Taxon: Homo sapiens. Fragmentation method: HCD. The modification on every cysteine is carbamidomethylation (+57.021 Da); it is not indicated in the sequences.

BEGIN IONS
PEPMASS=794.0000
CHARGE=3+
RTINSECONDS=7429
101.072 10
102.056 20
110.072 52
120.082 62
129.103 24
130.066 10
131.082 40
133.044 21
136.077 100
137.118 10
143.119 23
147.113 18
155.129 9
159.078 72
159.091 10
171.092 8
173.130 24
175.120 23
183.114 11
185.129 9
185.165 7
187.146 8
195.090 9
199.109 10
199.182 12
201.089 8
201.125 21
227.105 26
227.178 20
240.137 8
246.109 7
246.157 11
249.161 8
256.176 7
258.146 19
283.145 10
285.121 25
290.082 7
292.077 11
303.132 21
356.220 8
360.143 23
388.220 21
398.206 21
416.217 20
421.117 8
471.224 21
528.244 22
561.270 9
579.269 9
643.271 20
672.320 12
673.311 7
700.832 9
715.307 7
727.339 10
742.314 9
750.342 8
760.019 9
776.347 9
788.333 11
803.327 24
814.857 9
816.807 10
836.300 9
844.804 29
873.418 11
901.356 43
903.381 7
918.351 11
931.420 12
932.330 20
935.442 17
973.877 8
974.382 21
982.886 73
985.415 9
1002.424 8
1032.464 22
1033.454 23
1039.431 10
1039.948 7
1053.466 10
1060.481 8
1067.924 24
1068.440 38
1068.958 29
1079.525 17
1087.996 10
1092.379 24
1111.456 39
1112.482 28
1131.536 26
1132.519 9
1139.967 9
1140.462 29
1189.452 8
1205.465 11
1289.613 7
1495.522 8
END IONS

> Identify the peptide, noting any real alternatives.
TGSGLYLGHCELCECN(+0.98)GHSDL
Est. probability: 0.99
Also possible: none

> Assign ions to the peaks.
imm. E 102.056 | imm. H 110.072 | a2 131.082 | imm. C(cam) 133.044 | imm. Y 136.077 | b2 159.078 | int GH 195.090 | int SGL-H2O 240.137 | b3 246.109 | int SGL 258.146 | b4-H2O 285.121 | int CE 290.082 | b4 303.132 | a5 388.220 | b5-H2O 398.206 | b5 416.217 | y4 471.224 | y5 528.244 | b6-H2O 561.270 | y6 643.271 | y14-NH3++ 836.300 | y14++ 844.804 | y15++ 901.356 | b16-NH3++ 918.351 | y16-H2O++ 973.877 | y16-NH3++ 974.382 | y16++ 982.886 | y17++ 1039.431 | y9 1092.379 | y19++ 1111.456 | y20++ 1139.967 | y10 1205.465

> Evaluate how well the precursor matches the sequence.
Taking 793.9928 as the calculated m/z, the error equals +9.1 ppm.

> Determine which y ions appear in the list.
y4, y5, y6, y9, y10, y14, y15, y16, y17, y19 and y20.

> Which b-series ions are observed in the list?
b2, b3, b4 and b5.